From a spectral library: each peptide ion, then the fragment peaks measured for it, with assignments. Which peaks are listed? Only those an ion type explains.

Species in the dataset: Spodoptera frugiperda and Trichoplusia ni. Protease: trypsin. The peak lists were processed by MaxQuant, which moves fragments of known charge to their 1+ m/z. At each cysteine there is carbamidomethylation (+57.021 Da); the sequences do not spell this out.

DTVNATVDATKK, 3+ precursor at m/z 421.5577
129.103	52	y(1)-H2O
130.086	9	y(1)-NH3
147.113	14	y(1)
158.092	33	internal NA-CO
173.129	38	internal TV-CO
186.086	12	internal NA
189.087	74	a(2)
199.072	12	b(2)-H2O
201.124	12	internal TV
214.119	30	internal VN
217.081	15	b(2)
230.149	15	internal TK
275.207	26	y(2)
298.140	15	b(3)-H2O
322.188	35	y(6)-H2O²⁺
376.260	9	y(3)
417.240	12	y(8)²⁺
447.295	29	y(4)
562.320	100	y(5)
661.388	55	y(6)
762.439	70	y(7)
833.477	43	y(8)
Assignment confidence: 0.99

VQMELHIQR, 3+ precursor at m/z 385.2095
175.119	23	y(1)
211.108	4	b(2)-NH3
228.135	7	b(2)
233.096	9	internal ME-CO
243.080	3	internal ME-H2O
251.150	15	internal LH
261.090	13	internal ME
286.150	7	y(2)-NH3
303.177	24	y(2)
333.705	13	y(5)²⁺
380.194	4	internal ELH
389.222	10	y(6)-H2O²⁺
416.262	48	y(3)
518.774	9	y(8)-H2O²⁺
553.321	100	y(4)
666.406	34	y(5)
795.450	36	y(6)
926.488	17	y(7)
1037.521	24	y(8)-NH3
Assignment confidence: 0.99

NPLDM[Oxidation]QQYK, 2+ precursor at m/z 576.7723
129.102	16	y(1)-H2O
130.086	7	y(1)-NH3
136.075	7	imm. Y
147.113	24	y(1)
184.107	7	a(2)
212.103	17	b(2)
308.161	21	b(3)-NH3
310.176	21	y(2)
325.188	15	b(3)
566.296	7	y(4)
567.762	8	parent-H2O²⁺
649.332	19	y(5)-CH4SO
713.328	18	y(5)
764.360	39	y(6)-CH4SO
828.357	100	y(6)
877.443	17	y(7)-CH4SO
941.446	40	y(7)
1038.492	65	y(8)
Assignment confidence: 0.99

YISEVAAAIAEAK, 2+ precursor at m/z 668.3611
129.102	4	y(1)-H2O
136.076	44	imm. Y
147.113	4	y(1)
217.082	6	internal SE
218.150	4	y(2)
249.160	71	a(2)
277.156	24	b(2)
316.152	5	internal SEV
346.176	3	b(3)-H2O
364.189	4	b(3)
418.229	13	y(4)
531.319	5	y(5)
602.343	3	y(6)
673.389	14	y(7)
744.427	40	y(8)
843.494	17	y(9)
972.537	5	y(10)
973.546	5	y(10) M+1
1059.565	100	y(11)
Assignment confidence: 0.99

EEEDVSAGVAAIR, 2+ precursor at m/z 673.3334
175.119	14	y(1)
231.098	5	a(2)
241.082	20	b(2)-H2O
245.077	5	internal ED
370.123	5	b(3)-H2O
430.277	6	y(4)
485.152	16	b(4)-H2O
586.369	16	y(6)
657.407	14	y(7)
671.255	5	b(6)-H2O
744.439	100	y(8)
843.508	14	y(9)
958.527	7	y(10)
Assignment confidence: 0.99